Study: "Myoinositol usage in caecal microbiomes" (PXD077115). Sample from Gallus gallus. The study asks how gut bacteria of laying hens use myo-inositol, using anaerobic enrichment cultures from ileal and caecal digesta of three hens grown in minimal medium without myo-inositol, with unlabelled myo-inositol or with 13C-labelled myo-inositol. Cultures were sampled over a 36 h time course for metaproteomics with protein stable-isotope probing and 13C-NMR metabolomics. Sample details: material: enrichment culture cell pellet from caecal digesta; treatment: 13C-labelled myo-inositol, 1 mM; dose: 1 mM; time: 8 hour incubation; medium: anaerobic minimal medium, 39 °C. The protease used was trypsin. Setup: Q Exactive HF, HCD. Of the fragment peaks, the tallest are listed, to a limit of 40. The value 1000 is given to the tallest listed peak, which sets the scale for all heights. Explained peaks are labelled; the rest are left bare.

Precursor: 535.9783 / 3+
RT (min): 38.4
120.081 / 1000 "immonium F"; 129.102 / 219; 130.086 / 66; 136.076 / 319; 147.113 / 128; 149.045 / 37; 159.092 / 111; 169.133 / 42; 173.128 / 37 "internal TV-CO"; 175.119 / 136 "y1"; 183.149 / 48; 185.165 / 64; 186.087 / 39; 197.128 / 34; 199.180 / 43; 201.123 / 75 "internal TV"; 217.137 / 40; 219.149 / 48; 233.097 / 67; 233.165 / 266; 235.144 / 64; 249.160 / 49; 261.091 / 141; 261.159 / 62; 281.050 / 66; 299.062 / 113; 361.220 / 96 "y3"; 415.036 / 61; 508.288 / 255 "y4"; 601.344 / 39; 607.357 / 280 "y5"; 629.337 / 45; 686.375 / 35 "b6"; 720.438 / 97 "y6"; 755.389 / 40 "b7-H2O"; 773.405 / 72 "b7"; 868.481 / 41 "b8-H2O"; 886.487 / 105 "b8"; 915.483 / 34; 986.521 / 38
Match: KLTVEDSLIVFSVR (0.99)
Mass error: -0.4 ppm; Bonds covered: 7 of 13; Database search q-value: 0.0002; From protein: Cadherin domain-containing protein (LOC421195, A0A8V0Z9A4); Position in protein: 1543-1556; Protein's organism: Gallus gallus; Neutral mass: 1604.913 Da